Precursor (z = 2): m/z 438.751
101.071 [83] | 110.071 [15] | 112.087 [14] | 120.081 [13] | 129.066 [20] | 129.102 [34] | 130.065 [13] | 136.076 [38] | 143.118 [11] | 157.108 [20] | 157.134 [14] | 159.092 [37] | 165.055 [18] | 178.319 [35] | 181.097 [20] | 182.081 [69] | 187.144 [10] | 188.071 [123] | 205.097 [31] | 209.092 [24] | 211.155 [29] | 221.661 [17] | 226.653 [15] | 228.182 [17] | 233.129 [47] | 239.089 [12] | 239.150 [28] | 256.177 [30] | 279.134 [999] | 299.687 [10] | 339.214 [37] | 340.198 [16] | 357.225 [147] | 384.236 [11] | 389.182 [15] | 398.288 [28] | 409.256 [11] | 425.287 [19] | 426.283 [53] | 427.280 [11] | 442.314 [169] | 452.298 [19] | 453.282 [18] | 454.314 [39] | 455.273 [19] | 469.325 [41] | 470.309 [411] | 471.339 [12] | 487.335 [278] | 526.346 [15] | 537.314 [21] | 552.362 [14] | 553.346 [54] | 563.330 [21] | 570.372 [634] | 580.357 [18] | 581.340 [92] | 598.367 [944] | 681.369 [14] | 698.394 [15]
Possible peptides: {"RVTLQPY": "99%"}
Modifications: none
Molecular formula: C40H65N11O11
Matched intensity: 76%
Cleavages seen: 5 of 6
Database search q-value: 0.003
From protein: IgGFc-binding protein (FCGBP, Q9Y6R7)
Protein's organism: Homo sapiens
Neutral mass: 875.487 Da
Order not fixed by the main ion series: R1-V2
Peaks accounted for:
immonium Q: 101.071
immonium R-NH3: 112.087
immonium Y: 136.076
y1+: 182.081
b4-H2O++: 226.653
a2+: 228.182
b2-NH3+: 239.150
b2+: 256.177
y2+: 279.134
b5++: 299.687
b3-H2O+: 339.214
b3-NH3+: 340.198
b3+: 357.225
y3-H2O+: 389.182
a4+: 442.314
b4-H2O+: 452.298
b4-NH3+: 453.282
b4+: 470.309
a5+: 570.372
b5-H2O+: 580.357
b5-NH3+: 581.340
b5+: 598.367

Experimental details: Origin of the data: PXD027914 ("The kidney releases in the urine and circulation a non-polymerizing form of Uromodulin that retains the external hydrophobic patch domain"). This sample is of Homo sapiens origin. Sample conditions: method: Orbitrap Fusion Lumos, chymotrypsin digest, EThcD. enzyme=chymotrypsin. Spectra were acquired by HCD fragmentation.